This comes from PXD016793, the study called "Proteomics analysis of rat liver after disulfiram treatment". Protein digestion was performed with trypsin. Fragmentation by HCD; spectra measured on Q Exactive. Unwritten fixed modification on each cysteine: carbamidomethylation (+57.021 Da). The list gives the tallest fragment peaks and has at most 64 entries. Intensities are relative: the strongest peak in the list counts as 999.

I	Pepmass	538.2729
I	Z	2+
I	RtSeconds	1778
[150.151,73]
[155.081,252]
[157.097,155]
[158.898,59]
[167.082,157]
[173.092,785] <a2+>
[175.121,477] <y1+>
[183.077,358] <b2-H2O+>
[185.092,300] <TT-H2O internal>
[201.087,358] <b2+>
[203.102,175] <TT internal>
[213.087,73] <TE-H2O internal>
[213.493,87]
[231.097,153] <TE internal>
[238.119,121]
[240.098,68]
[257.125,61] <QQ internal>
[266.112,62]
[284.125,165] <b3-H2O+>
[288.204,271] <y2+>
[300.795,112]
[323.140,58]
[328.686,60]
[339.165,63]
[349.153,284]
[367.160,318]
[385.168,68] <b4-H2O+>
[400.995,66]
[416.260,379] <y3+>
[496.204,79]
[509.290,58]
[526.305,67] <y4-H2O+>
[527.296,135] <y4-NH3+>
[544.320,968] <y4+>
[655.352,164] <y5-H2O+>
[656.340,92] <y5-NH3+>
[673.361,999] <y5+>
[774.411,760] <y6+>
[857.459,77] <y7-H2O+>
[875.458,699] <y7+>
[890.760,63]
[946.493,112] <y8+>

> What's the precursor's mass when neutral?
The value is 1074.531 Da, the product of (m/z − 1.00728) and 2.

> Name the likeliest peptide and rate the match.
1. EATTEQQLR (confidence 99%)

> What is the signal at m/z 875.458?
The m/z 875.458 peak is y7+, meaning the last 7 residues (TTEQQLR), charge 1+.

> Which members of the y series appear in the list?
y1, y2, y3, y4, y5, y6, y7 and y8.

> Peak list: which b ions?
b2.